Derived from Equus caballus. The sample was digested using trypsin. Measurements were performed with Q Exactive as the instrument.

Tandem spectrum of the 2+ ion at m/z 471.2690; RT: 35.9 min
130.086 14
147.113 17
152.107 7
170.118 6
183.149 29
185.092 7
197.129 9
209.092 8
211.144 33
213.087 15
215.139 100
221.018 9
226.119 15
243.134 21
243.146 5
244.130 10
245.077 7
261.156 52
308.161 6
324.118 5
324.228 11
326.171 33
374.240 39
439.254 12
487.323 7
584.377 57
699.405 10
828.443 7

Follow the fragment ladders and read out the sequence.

The 2+ precursor at m/z 471.2690 corresponds to a neutral mass of 940.523 Da.

y series, read from the C-terminus, starting from water plus a proton (19.018):
y1 147.113: +128.095 = K
y2 261.156: +114.043 = N
y3 374.240: +113.084 = L/I
y4 487.323: +113.083 = L/I
y5 584.377: +97.054 = P
y6 699.405: +115.028 = D
y7 828.443: +129.038 = E
Spacing between the final y ion and MH+: 113.09 = L/I

Peptide: LEDPLLNK | calculated mass: 940.523 Da. The steps do not tell L from I, so the letters chosen there are not shown by the ladders.

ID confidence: very strong
Assigned peaks: 130.09: y1-NH3 | 147.11: y1 | 183.15: internal-PL-CO | 185.09: internal-DP-CO | 211.14: internal-PL | 213.09: internal-DP | 215.14: a2 | 243.13: b2 | 243.15: y2-H2O | 244.13: y2-NH3 | 245.08: internal-ED | 261.16: y2 | 324.23: internal-PLL | 326.17: internal-DPL | 374.24: y3 | 439.25: internal-DPLL | 487.32: y4 | 584.38: y5 | 699.41: y6 | 828.44: y7